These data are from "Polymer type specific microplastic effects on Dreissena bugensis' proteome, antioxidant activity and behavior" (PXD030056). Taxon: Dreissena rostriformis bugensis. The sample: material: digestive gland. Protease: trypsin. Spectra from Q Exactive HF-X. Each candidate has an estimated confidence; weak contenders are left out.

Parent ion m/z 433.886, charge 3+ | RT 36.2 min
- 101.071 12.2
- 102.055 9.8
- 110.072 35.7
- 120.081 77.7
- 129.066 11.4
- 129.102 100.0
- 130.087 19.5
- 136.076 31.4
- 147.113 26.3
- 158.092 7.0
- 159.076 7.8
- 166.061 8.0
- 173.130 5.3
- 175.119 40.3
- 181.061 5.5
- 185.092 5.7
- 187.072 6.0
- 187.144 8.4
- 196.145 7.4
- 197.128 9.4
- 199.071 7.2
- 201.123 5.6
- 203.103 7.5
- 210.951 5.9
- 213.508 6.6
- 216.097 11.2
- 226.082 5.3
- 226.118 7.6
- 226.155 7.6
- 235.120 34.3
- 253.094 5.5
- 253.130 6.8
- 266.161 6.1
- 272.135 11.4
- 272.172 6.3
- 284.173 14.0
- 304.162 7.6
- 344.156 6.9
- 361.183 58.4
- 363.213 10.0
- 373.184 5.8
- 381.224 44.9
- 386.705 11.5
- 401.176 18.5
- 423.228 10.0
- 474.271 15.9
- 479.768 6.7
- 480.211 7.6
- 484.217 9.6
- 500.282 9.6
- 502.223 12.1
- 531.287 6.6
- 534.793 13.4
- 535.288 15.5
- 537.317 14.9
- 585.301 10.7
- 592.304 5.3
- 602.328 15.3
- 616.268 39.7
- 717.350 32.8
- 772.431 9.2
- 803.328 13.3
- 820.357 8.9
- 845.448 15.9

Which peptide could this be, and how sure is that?
1) RDETNFGVPHK	very strong, 99%

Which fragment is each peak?
102.055: E immonium, 110.072: H immonium, 120.081: F immonium, 129.102: y1-H2O, 130.087: y1-NH3, 147.113: y1, 266.161: y2-H2O, 272.135: b2, 284.173: y2, 363.213: y3-H2O, 373.184: a3, 381.224: y3, 401.176: b3, 484.217: b4-H2O, 502.223: b4, 537.317: y5, 616.268: b5, 803.328: b7-NH3, 820.357: b7

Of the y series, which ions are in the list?
y1, y2, y3 and y5.

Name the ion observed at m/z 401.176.
m/z 401.176 is identified as b3, representing the first 3 residues (RDE), charge 1+.

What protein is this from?
Small ribosomal subunit protein RACK1 (DPMN_025472, A0A9D4LPD0, Dreissena polymorpha), residues 43 to 53.

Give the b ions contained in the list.
b2, b3, b4, b5 and b7.